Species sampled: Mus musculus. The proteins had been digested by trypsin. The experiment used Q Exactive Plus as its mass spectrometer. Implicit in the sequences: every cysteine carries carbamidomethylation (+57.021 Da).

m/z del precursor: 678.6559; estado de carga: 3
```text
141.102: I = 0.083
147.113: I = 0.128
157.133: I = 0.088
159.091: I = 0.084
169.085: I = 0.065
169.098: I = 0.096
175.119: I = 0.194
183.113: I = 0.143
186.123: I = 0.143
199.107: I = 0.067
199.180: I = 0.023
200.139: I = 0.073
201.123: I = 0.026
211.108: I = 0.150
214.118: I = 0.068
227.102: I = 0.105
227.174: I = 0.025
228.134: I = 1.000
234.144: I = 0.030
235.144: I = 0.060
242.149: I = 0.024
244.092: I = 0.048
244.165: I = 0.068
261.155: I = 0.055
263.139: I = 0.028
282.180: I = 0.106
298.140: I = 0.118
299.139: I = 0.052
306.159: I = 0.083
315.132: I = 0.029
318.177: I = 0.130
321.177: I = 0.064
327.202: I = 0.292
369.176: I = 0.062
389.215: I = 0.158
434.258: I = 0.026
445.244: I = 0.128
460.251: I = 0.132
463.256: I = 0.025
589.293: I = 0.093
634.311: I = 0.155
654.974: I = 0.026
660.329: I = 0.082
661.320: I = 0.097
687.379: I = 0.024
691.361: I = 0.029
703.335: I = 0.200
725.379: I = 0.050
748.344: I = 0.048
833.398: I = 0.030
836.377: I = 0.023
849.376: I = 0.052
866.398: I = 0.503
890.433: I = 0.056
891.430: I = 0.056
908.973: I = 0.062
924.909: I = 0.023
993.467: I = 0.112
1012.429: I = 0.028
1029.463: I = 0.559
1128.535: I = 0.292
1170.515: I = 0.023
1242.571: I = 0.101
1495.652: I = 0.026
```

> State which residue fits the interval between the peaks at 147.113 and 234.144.
The difference is 87.031, which corresponds to serine (S), residue mass 87.032.

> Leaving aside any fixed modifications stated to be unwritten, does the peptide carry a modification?
No, none to report.

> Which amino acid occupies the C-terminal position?
Lysine (K)

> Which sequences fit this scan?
{"APEAAVSDDGKSDDELLSSK": 0.99}

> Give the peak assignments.
a2 141.102
y1 147.113
b2 169.098
y2 234.144
b3 298.140
y3 321.177
b4 369.176
y4 434.258
y19^3+ 654.974
y14^2+ 748.344
y16^2+ 833.398
y18-NH3^2+ 924.909
y9 993.467
b12 1128.535
y14 1495.652